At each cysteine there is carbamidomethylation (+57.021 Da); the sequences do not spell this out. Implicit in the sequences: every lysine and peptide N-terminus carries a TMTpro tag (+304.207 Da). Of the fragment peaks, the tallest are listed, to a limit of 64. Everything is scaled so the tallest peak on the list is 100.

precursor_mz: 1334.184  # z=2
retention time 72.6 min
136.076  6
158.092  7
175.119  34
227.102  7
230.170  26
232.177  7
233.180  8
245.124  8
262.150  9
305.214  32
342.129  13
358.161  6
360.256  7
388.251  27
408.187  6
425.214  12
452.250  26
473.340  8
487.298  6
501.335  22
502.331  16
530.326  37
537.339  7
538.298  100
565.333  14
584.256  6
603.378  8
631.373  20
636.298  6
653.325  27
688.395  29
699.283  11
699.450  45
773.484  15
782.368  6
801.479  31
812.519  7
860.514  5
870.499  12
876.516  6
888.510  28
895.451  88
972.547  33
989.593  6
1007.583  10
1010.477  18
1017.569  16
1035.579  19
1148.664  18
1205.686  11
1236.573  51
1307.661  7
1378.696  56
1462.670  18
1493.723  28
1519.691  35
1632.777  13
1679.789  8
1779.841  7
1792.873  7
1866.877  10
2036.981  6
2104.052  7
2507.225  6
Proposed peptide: PQTGLSFLGPEPEDLEDLYSR, 90%
Modified residues: only the fixed ones
Backbone bonds with an ion: 17 of 20
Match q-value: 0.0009
Taxon: Homo sapiens
Observed mass: 2666.353 Da
Residues the ladder does not order: P1-Q2, P10-E11, P12-E13
Assignments: y1 at 175.12; y2 at 262.15; y3 at 425.21; y4 at 538.30; y5 at 653.33; y6 at 782.37; y7 at 895.45; y8 at 1010.48; y10 at 1236.57; y12 at 1462.67; y13 at 1519.69; y14 at 1632.78; y15 at 1779.84; y16 at 1866.88; y18 at 2036.98; b2 at 530.33; b3 at 631.37; b4 at 688.40; b5 at 801.48; b6 at 888.51; b7 at 1035.58; b8 at 1148.66; b9 at 1205.69; y1-NH3 at 158.09; y2-NH3 at 245.12; y3-NH3 at 408.19; y5-NH3 at 636.30; b6-H2O at 870.50; b7-H2O at 1017.57; a2 at 502.33; a3 at 603.38; a5 at 773.48; a6 at 860.51; a7 at 1007.58; internal-PE at 227.10; internal-PED at 342.13; internal-EDL at 358.16; internal-PEDLE at 584.26; internal-PEDLED at 699.28; immonium Y at 136.08; cleaved tag at 305.21

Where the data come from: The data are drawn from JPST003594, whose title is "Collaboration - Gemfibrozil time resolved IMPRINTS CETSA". The sample derives from Homo sapiens. Experimental condition: strain: PC3; fraction: 8. The protein sample was treated with trypsin for digestion. These are HCD spectra acquired on Q Exactive.